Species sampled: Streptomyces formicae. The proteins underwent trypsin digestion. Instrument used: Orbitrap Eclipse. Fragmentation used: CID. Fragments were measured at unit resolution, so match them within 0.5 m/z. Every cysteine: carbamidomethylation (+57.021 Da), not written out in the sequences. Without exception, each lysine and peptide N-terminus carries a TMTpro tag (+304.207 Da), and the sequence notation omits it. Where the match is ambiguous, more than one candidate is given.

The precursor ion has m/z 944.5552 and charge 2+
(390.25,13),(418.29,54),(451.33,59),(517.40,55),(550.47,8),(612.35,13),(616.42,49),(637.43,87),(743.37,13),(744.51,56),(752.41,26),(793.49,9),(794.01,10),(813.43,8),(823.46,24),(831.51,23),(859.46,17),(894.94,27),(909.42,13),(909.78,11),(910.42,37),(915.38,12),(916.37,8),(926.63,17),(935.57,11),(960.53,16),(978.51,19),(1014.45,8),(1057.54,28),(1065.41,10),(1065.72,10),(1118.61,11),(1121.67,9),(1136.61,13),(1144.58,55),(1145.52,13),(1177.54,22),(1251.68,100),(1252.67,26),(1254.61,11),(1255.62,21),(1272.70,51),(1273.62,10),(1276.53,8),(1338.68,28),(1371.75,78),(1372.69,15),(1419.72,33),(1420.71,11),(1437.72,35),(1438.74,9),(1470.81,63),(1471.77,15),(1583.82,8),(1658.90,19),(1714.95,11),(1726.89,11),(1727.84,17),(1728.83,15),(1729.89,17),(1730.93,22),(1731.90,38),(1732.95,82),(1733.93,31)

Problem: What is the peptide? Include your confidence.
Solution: LVVQSFSADSVK
Match probability: 0.99

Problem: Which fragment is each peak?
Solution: 390.25 a1, 418.29 b1, 451.33 y1, 517.40 b2, 550.47 y2, 616.42 b3, 637.43 y3, 744.51 b4, 752.41 y4, 813.43 b5-H2O, 823.46 y5, 831.51 b5, 910.42 y6, 935.57 prec-H2O++, 960.53 b6-H2O, 978.51 b6, 1057.54 y7, 1065.72 b7, 1118.61 b8-H2O, 1136.61 b8, 1144.58 y8, 1145.52 y8 iso1, 1251.68 b9, 1252.67 b9 iso1, 1254.61 y9-H2O, 1255.62 y9-NH3, 1272.70 y9, 1273.62 y9 iso1, 1338.68 b10, 1371.75 y10, 1372.69 y10 iso1, 1419.72 b11-H2O, 1437.72 b11, 1438.74 b11 iso1, 1470.81 y11, 1471.77 y11 iso1

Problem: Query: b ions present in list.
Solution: b1, b2, b3, b4, b5, b6, b7, b8, b9, b10 and b11.

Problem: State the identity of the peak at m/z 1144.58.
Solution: Ion: y8. m/z: 1144.58. Corresponds to the last 8 residues (SFSADSVK), charge 1+.

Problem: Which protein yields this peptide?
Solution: Glycerophosphoryl diester phosphodiesterase (KY5_1899, A0A291Q610), residues 190 to 201.

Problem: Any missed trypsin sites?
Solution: No, none.